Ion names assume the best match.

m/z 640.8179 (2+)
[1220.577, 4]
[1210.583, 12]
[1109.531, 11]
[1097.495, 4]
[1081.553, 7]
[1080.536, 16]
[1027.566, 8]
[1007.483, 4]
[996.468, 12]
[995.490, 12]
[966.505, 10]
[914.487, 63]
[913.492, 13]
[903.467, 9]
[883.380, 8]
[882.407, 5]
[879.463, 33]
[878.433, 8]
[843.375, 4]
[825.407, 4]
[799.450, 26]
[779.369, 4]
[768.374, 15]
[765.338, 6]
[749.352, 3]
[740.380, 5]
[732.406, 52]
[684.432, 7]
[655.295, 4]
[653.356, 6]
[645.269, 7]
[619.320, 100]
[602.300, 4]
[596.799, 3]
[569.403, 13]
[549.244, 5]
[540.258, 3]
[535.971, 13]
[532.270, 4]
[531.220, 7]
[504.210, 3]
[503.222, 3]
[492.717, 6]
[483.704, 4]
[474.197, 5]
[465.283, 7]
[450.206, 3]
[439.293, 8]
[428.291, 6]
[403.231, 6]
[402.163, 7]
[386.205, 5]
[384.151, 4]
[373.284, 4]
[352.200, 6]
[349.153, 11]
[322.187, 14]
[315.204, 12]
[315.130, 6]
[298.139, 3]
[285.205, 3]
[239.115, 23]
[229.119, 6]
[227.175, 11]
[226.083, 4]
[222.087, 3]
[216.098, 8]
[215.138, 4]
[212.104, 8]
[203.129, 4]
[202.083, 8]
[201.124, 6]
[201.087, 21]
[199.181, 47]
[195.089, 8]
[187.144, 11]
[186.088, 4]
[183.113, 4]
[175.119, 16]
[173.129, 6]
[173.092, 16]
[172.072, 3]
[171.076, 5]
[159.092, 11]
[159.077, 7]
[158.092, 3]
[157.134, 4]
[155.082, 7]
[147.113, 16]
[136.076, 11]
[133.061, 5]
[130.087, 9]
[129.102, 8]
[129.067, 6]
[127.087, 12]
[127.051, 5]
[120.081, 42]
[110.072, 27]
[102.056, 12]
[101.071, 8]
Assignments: y1 +R at 175.119 | y2 +F at 322.187 | y5 +PAE at 619.320 | y6 +L at 732.406 | y8 +SF at 966.505 | b2 +AE at 201.087 | b3 +N at 315.130 | b4 +S at 402.163 | y1-NH3 at 158.092 | y9-NH3++ at 532.270 | b4-H2O at 384.151 | b5-H2O at 531.220 | a2 at 173.092 | internal-PAE at 298.139 | internal-NSF at 349.153 | imm(E) at 102.056 | imm(F) at 120.081
Best match: AENSFLPAEFR
How sure: near certain
PTMs: none
Mass error: +1.2 ppm
Bonds covered: 7 of 10
Measured neutral mass: 1279.621 Da
Order not shown by the fragments: A1-E2, P7-E9

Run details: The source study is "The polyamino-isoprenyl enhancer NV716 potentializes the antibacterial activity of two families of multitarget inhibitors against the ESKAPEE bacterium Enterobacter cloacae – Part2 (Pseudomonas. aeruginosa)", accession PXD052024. The material is from Pseudomonas aeruginosa BWHPSA046. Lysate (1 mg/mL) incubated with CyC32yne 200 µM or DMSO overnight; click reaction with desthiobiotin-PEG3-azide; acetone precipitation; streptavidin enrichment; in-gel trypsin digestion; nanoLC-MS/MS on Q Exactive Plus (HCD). Conditions of this sample: strain: PAO1; material: total cell lysate; extract: streptavidin enrichment of desthiobiotin-clicked proteins. The peptides result from digestion with trypsin. Instrument | Q Exactive Plus. Peaks come from MaxQuant's processed lists, in which most multiply charged fragments are given as 1+.